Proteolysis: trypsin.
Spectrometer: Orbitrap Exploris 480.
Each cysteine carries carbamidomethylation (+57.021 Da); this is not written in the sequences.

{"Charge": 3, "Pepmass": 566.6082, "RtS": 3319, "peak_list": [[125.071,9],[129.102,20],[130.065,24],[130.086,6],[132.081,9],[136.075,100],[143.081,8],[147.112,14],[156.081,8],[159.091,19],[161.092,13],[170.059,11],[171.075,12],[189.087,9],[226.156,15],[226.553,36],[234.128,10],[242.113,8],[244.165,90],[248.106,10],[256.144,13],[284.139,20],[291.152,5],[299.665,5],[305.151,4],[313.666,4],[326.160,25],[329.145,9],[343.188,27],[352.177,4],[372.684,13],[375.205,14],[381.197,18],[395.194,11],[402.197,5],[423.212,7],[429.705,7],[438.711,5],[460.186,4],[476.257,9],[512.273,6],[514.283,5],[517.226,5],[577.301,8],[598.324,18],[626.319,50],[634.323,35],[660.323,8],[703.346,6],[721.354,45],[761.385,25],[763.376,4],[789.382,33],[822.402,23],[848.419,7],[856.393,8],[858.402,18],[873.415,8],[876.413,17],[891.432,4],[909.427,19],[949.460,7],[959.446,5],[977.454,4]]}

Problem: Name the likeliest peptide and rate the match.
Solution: WRPWYSTSGTTMPK
Confidence: 99%

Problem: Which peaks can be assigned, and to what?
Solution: y(1) 147.11 | y(2) 244.17 | y(3) 375.21 | y(4) 476.26 | y(5) 577.30 | y(6) 634.32 | y(7) 721.35 | y(8) 822.40 | y(9) 909.43 | b(2) 343.19 | b(4) 626.32 | b(4)^2+ 313.67 | b(5) 789.38 | b(5)^2+ 395.19 | b(6) 876.41 | b(6)^2+ 438.71 | b(7) 977.45 | y(1)-H2O 129.10 | y(1)-NH3 130.09 | y(2)-H2O 226.16 | y(7)-H2O 703.35 | y(7)-H2O^2+ 352.18 | b(2)-NH3 326.16 | b(3)-NH3 423.21 | b(4)-NH3^2+ 305.15 | b(6)-H2O 858.40 | b(6)-H2O^2+ 429.71 | b(7)-H2O 959.45 | a(4) 598.32 | a(5) 761.39 | a(6) 848.42 | internal-ST-CO 161.09 | internal-ST-H2O 171.08 | internal-ST 189.09 | internal-PW-CO 256.14 | internal-PW 284.14 | immonium Y 136.08 | immonium W 159.09

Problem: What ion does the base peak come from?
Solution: That peak, m/z 136.075, is immonium Y: the immonium ion of tyrosine.

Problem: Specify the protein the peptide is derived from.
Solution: Uncharacterized protein (Ferpe_1343, H9UD27), residues 565 to 578.